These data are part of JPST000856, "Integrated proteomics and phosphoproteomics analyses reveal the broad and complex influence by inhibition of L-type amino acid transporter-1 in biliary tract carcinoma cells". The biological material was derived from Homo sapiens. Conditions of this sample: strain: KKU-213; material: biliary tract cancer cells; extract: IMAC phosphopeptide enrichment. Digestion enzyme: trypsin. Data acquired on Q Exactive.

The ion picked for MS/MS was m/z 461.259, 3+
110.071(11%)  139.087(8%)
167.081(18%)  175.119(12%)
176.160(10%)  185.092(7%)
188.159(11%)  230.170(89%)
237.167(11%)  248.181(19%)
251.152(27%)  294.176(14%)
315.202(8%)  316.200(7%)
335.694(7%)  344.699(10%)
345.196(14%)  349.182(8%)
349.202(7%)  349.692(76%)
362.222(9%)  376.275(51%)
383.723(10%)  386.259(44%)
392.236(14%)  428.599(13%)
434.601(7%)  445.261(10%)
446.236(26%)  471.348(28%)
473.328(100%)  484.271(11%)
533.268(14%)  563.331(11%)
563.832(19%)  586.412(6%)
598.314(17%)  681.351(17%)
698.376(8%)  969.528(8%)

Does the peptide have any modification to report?
Yes. Present: a TMT 6/10/11-plex tag on the N-terminus, phosphorylation on T4 and a TMT 6/10/11-plex tag on K7.

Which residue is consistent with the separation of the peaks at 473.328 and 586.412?
Peak-to-peak difference 113.084; matches leucine or isoleucine (L/I), residue mass 113.084.

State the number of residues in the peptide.
Its length is 7 residues.

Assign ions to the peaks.
376.28 is y1, 473.33 is y2, 237.17 is y2++, 586.41 is y3, 345.20 is b1, 251.15 is b2++, 484.27 is b2-NH3, 598.31 is b3-NH3, 698.38 is b4-H3PO4, 349.69 is b4-H3PO4++, 428.60 is parent-H3PO4+++, 230.17 is cleaved tag

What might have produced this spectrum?
  (tmt)-DRNT(ph)LPK(tmt) - 99%